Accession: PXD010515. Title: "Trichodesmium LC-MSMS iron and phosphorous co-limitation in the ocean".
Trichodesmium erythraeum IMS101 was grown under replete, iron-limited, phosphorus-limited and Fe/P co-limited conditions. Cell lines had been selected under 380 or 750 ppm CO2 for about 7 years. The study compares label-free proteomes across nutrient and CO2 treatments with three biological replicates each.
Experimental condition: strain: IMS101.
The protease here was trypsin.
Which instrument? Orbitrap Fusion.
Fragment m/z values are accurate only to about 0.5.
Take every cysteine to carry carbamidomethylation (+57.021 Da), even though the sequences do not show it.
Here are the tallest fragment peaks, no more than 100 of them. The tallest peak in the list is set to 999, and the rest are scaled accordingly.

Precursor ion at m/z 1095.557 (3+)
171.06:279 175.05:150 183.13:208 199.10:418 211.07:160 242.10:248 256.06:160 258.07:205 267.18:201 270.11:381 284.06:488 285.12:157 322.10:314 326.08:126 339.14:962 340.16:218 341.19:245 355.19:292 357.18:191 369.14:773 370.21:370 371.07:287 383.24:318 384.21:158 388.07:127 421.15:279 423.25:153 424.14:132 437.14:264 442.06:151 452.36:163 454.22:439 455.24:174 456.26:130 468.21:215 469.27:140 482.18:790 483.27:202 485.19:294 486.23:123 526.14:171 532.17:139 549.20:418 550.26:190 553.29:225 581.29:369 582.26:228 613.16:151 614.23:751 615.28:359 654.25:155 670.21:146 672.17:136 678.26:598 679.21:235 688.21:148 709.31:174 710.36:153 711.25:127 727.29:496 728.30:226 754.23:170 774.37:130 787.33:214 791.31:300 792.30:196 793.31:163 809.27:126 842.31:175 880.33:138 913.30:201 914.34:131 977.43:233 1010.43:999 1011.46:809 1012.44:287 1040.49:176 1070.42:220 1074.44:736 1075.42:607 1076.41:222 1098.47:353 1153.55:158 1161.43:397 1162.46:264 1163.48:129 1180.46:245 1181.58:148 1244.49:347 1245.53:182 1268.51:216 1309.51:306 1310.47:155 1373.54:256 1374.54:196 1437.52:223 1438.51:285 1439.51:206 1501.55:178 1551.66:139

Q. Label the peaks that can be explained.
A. y1 +R 175.05 | y2 +M[Oxidation] 322.10 | y3 +V 421.15 | y3++ 211.07 | y4 +Q 549.20 | y5 +E 678.26 | y6 +I 791.31 | y7 +W 977.43 | y8 +P 1074.44 | y9 +S 1161.43 | y11 +EM[Oxidation] 1437.52 | y19++ 1180.46 | b2 +VV 199.10 | b4 +IG 369.14 | b5 +L 482.18 | b6 +V 581.29 | b11 1040.49 | b12 +L 1153.55 | b13 +D 1268.51 | y4-NH3 532.17 | a2 171.06 | a3 284.06 | a4 341.19 | a6 553.29 | b5 isotope 483.27 | y4 isotope 550.26 | y5 isotope 679.21 | y6 isotope 792.30 | y8 isotope 1075.42 | y9 isotope 1162.46

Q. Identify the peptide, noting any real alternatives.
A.
1) VVIGLVGDTADLDPLQLQEM[Oxidation]SPWIEQVM[Oxidation]R (0.99)

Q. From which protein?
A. 3-deoxy-D-arabinoheptulosonate-7-phosphate synthase (Tery_0171, Q11A11), residues 38 to 66.

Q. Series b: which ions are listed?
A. b2, b4, b5, b6, b11, b12 and b13.

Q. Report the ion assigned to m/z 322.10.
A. Peak m/z 322.10 -> y2: the last 2 residues (MR), charge 1+.

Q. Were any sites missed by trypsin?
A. No missed cleavages.